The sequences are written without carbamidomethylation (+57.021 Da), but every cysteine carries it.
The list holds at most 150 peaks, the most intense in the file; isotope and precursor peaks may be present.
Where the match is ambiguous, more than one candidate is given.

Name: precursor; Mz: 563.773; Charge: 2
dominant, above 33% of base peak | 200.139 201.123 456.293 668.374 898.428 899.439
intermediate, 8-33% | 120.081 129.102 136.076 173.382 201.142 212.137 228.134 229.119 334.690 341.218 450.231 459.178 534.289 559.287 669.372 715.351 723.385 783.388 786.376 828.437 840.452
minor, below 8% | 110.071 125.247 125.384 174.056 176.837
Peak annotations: 456.293 y4, 668.374 y6, 334.690 y6++, 898.428 y8, 229.119 b2, 459.178 b4, 201.123 a2, 669.372 y6 iso1, 899.439 y8 iso1
Best match: DIDDPDAPIR (90%)
PTMs: none; Formula: C47H75N13O19; Matched intensity: 55%; Cleavages seen: 3 of 9; Residues whose order the peaks leave open: D1-I2, P5-D6, A7-R10

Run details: Biological source: Ferrimicrobium acidiphilum DSM 19497. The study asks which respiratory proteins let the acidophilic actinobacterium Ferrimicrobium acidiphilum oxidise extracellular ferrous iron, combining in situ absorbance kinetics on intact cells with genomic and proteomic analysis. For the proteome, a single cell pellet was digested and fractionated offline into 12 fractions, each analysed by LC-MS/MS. Sample conditions: strain: DSM 19497; material: cells. The proteins underwent trypsin digestion. Fragmentation was carried out by HCD, with Orbitrap Fusion as the instrument.